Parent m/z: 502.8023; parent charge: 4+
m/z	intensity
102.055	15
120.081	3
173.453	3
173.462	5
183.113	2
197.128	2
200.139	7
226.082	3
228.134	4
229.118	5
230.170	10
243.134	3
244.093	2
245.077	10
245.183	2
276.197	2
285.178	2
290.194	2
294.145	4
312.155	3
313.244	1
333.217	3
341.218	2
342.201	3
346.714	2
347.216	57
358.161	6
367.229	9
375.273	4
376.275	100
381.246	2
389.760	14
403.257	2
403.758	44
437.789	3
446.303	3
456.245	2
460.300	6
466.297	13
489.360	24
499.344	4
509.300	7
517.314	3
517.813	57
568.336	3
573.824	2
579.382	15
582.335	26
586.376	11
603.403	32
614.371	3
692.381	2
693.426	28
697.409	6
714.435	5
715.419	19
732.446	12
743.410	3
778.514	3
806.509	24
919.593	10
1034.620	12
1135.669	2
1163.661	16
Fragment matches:
102.055,immonium E
200.139,int LN-CO
226.082,int EN-H2O
228.134,int LN
229.118,int LD
230.170,tag ion
243.134,int EI
244.093,int EN
245.077,int DE
245.183,y(2)^2+
290.194,b(3)^2+
341.218,int LNL
342.201,int LLD
347.216,b(4)^2+
358.161,int LDE
367.229,b(1)
376.275,y(1)
403.758,b(5)^2+
456.245,int NLLD
460.300,b(6)^2+
466.297,b(2)
489.360,y(2)
509.300,b(7)-NH3^2+
517.813,b(7)^2+
573.824,b(8)-NH3^2+
579.382,b(3)
582.335,b(8)^2+
586.376,y(3)-NH3
603.403,y(3)
693.426,b(4)
714.435,y(4)-H2O
732.446,y(4)
778.514,a(5)
806.509,b(5)
919.593,b(6)
1034.620,b(7)
1135.669,a(8)
1163.661,b(8)
Possible peptides:
1. [+229.1629]-HVLNLLDEIENIK[+229.1629] | 0.99
Modifications: a TMT 6/10/11-plex tag on the N-terminus and a TMT 6/10/11-plex tag on K13
Chemical formula: C85[13C]8H156N20[15N]2O26
Theoretical neutral mass: 2007.1770 Da
Precursor mass error: +1.5 ppm
Cleavages seen: 12 of 12
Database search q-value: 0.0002
Species: Homo sapiens
Precursor neutral mass: 2007.180 Da

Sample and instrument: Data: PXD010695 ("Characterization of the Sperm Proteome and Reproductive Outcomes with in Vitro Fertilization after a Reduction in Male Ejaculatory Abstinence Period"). Source species: Homo sapiens. Sample details: material: sperm from semen; clinical group: normal. Proteolysis was carried out with trypsin. MS/MS on Orbitrap Fusion, fragmentation by HCD.